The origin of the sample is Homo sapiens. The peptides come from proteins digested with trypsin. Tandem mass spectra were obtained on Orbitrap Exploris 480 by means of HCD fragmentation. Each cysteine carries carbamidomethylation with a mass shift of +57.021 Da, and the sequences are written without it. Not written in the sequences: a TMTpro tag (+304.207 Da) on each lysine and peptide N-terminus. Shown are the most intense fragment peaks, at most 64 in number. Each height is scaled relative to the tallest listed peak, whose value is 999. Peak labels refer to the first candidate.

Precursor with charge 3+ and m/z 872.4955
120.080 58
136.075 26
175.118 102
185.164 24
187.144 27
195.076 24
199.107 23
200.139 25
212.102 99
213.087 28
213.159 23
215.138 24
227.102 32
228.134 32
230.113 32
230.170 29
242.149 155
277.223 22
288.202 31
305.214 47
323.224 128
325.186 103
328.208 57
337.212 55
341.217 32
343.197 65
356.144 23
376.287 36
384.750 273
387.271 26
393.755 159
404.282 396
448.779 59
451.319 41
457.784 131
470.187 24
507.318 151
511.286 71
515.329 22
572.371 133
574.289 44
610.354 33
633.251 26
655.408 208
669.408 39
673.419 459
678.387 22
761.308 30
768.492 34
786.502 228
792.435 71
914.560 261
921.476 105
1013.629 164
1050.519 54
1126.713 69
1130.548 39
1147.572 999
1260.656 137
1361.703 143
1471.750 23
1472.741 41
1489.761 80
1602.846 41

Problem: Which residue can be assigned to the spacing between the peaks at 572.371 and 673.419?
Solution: The peaks are 101.048 apart, matching threonine (T) with residue mass 101.048.

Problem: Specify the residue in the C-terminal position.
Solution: The residue is arginine (R).

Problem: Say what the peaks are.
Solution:
m/z 175.118: y1
m/z 288.202: y2
m/z 387.271: y3
m/z 515.329: y4
m/z 678.387: y5
m/z 792.435: y6
m/z 921.476: y7
m/z 1050.519: y8
m/z 1147.572: y9
m/z 574.289: y9++
m/z 1260.656: y10
m/z 1361.703: y11
m/z 1489.761: y12
m/z 1602.846: y13
m/z 404.282: b1
m/z 572.371: b3
m/z 673.419: b4
m/z 786.502: b5
m/z 914.560: b6
m/z 1013.629: b7
m/z 1126.713: b8
m/z 1130.548: y9-NH3
m/z 1471.750: y12-H2O
m/z 1472.741: y12-NH3
m/z 655.408: b4-H2O
m/z 768.492: b5-H2O
m/z 376.287: a1
m/z 185.164: internal VL-CO
m/z 187.144: internal TL-CO
m/z 199.107: internal PE-CO
m/z 200.139: internal QV-CO
m/z 212.102: internal QT-H2O
m/z 213.159: internal VL
m/z 215.138: internal TL
m/z 227.102: internal PE
m/z 228.134: internal QV
m/z 230.113: internal QT
m/z 242.149: internal LQ
m/z 325.186: internal TLQ-H2O
m/z 341.217: internal LQV
m/z 343.197: internal TLQ
m/z 356.144: internal PEE
m/z 470.187: internal PEEN
m/z 511.286: internal PATLQ
m/z 610.354: internal PATLQV
m/z 633.251: internal PEENY
m/z 761.308: internal PEENYQ
m/z 136.075: imm Y
m/z 305.214: whole tag

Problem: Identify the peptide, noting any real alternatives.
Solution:
1) VPATLQVLQTLPEENYQVLR: confident, 99%

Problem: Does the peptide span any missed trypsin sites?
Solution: It has none.